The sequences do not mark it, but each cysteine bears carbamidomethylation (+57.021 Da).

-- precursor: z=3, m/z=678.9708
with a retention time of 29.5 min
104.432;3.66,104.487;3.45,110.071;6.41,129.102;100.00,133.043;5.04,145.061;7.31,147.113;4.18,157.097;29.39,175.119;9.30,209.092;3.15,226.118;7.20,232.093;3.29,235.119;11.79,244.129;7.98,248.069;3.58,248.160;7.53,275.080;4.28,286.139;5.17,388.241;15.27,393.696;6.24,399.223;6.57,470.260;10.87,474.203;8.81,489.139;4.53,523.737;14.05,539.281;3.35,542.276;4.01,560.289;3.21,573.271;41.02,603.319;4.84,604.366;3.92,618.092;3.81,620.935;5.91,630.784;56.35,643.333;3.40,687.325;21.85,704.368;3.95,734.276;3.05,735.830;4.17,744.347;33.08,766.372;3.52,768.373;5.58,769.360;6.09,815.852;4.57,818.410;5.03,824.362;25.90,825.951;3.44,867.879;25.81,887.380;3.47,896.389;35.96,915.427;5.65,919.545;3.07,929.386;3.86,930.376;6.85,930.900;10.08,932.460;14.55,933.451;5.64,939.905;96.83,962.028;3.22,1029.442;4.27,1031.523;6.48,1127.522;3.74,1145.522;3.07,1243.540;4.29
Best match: unassigned
Neutral mass: 2033.891 Da

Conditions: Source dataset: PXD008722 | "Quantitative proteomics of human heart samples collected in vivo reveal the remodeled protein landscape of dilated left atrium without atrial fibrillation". Biological source: Homo sapiens. The sample: material: right atrium biopsy; clinical group: mitral valve regurgitation; fraction: 1. Peptides were produced with trypsin as the protease. Fragmentation: HCD; instrument: Q Exactive.